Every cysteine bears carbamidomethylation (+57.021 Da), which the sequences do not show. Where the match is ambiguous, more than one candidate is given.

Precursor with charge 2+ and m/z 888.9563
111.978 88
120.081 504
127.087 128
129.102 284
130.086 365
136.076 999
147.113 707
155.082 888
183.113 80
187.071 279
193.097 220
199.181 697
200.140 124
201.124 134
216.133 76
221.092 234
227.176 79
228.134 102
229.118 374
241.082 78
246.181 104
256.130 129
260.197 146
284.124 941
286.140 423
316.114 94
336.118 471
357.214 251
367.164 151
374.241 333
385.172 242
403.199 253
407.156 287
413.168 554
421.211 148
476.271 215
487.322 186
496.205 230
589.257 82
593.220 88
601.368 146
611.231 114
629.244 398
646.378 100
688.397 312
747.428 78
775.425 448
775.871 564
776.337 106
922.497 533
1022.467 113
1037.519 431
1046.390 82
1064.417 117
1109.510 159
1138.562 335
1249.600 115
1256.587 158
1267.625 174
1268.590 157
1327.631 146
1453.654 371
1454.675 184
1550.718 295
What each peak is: [(147.113, "y(1)+ +K"), (260.197, "y(2)+ +I"), (374.241, "y(3)+ +N"), (487.322, "y(4)+ +L"), (601.368, "y(5)+ +N"), (688.397, "y(6)+ +S"), (775.425, "y(7)+ +S"), (922.497, "y(8)+ +F"), (1037.519, "y(9)+ +D"), (1138.562, "y(10)+ +T"), (1267.625, "y(11)+ +E"), (1453.654, "y(13)+ +GE"), (1550.718, "y(14)+ +P"), (775.871, "y(14)++"), (227.176, "b(2)+ +LL"), (129.102, "y(1)-H2O+"), (130.086, "y(1)-NH3+"), (357.214, "y(3)-NH3+"), (1249.600, "y(11)-H2O+"), (199.181, "a(2)+"), (127.087, "internal PG-CO"), (155.082, "internal PG"), (187.071, "internal GE"), (200.140, "internal NL-CO"), (228.134, "internal NL"), (284.124, "internal PGE"), (316.114, "internal GEE"), (413.168, "internal PGEE"), (629.244, "internal PGEETD"), (120.081, "imm F")]
ID: LLPGEETDFSSNLNIK, probability 99%
Elemental formula: C78H125N19O28
Calculated monoisotopic mass: 1775.8941 Da
Precursor mass error: +2.2 ppm
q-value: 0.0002
Probably co-isolated: IDGYAFSDCTGLTEVK, charge 2, m/z 888.41; its peaks: b(2)+ 229.118, y(2)+ 246.181, b(3)+ 286.140, y(4)+ 476.271, y(6)+ 646.378, y(7)+ 747.428, y(10)+ 1109.510, y(11)+ 1256.587

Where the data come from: Conditions of this sample: organism: Treponema pedis; material: cell pellet. Proteolysis was carried out with trypsin. Spectrometer: Q Exactive.